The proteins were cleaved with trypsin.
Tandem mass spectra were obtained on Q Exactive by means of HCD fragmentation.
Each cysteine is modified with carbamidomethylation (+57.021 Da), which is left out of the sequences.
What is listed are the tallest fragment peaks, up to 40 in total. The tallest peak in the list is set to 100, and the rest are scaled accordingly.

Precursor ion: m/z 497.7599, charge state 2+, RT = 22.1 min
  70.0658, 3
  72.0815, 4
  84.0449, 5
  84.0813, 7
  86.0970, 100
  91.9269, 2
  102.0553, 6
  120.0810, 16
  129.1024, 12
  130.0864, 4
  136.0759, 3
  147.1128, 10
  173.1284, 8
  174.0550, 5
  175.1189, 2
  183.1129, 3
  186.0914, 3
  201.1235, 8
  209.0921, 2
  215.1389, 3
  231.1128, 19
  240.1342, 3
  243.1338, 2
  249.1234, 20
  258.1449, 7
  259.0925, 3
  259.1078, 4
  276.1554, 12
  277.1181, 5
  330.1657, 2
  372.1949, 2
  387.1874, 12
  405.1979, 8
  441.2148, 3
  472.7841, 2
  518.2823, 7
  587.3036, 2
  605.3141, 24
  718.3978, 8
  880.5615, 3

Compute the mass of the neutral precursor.
The m/z less the proton mass (1.00728), all multiplied by 2, is 993.505 Da.

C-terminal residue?
Lysine, symbol K.

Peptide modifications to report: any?
No.

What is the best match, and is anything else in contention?
1. EFLSIEEK (99%)

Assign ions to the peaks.
147.11 = y1, 276.16 = y2, 405.20 = y3, 518.28 = y4, 605.31 = y5, 718.40 = y6, 277.12 = b2, 129.10 = y1-18, 130.09 = y1-17, 258.14 = y2-18, 387.19 = y3-18, 587.30 = y5-18, 259.11 = b2-18, 372.19 = b3-18, 102.06 = a1, 249.12 = a2, 173.13 = int. LS-28, 183.11 = int. LS-18, 201.12 = int. LS, 215.14 = int. IE-28, 243.13 = int. IE, 259.09 = int. EE, 330.17 = int. SIE, 84.04 = immonium E-18, 84.08 = immonium K-17, 86.10 = immonium L/I, 120.08 = immonium F

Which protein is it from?
Shikimate kinase (aroK, A3DI60, Acetivibrio thermocellus), residues 57 to 64.

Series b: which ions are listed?
b2.

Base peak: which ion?
The ion observed at m/z 86.0970 is immonium L/I. It represents the immonium ion of leucine or isoleucine.

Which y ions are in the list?
y1, y2, y3, y4, y5 and y6.